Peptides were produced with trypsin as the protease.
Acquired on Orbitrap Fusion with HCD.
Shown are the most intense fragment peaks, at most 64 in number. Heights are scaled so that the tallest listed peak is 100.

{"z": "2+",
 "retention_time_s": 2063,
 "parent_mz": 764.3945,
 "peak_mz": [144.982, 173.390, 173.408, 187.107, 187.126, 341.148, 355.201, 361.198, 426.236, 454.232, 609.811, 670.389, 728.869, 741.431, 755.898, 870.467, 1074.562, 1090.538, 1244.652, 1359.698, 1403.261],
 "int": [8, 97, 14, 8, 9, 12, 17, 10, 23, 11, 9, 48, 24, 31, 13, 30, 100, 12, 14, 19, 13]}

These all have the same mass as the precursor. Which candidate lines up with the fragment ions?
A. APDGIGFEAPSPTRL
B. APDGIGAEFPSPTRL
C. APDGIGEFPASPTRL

APDGIGFEAPSPTRL, candidate A.

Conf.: very strong, 99%
Fragment matches: 341.148 b4; 426.236 a5; 454.232 b5; 670.389 y6; 728.869 y14²⁺; 741.431 y7; 870.467 y8; 1074.562 y10; 1244.652 y12; 1359.698 y13